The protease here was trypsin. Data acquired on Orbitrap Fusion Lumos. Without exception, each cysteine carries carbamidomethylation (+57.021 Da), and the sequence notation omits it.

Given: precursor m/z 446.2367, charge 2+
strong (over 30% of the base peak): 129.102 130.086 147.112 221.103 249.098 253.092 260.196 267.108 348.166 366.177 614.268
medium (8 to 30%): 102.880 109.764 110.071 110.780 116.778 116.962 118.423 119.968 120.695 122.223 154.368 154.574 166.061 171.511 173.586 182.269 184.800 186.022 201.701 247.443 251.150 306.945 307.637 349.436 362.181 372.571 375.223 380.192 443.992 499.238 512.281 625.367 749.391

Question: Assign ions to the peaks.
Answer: 110.071 (H immonium); 129.102 (y1-18); 130.086 (y1-17); 147.112 (y1); 249.098 (b2-18); 251.150 (internal HI); 253.092 (internal HD); 260.196 (y2); 267.108 (b2); 307.637 (b5-18^2); 362.181 (b3-18); 366.177 (internal IHD); 375.223 (y3); 380.192 (b3); 499.238 (b4-18); 512.281 (y4); 614.268 (b5-18); 625.367 (y5)

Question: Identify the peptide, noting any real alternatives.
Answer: EHIHDLK
Estimated probability: 0.99
Other candidates: none found